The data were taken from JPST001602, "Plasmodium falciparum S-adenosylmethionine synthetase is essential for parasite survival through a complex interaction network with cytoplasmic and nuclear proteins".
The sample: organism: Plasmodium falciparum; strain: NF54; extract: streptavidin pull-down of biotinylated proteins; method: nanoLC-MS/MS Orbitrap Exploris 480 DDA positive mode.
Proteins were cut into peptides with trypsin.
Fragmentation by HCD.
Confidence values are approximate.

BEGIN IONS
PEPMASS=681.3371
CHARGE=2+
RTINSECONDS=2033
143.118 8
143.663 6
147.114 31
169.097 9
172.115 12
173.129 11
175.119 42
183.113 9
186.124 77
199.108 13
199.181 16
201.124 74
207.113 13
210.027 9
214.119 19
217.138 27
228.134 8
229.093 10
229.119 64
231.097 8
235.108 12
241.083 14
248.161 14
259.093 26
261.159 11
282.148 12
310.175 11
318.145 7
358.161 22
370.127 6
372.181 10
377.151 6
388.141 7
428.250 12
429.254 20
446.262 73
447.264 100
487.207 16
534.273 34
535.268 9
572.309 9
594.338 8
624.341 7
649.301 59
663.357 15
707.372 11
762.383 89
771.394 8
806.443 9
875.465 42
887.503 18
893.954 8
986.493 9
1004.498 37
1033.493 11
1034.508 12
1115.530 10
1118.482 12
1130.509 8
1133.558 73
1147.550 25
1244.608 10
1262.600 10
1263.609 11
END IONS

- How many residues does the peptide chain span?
  Its length is 11 residues.

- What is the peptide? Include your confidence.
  {"VEEEIIDMIDR": 0.99}

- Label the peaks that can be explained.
  762.383 y6+ | 201.124 a2+ | 1133.558 y9+ | 229.119 b2+ | 649.301 y5+ | 875.465 y7+ | 175.119 y1+ | 1004.498 y8+ | 534.273 y4+ | 259.093 int EE | 358.161 b3+ | 487.207 b4+ | 241.083 int EE-H2O | 1263.609 y10+ isotope | 1262.600 y10+ | 1115.530 y9-H2O+ | 986.493 y8-H2O+ | 231.097 int EE-CO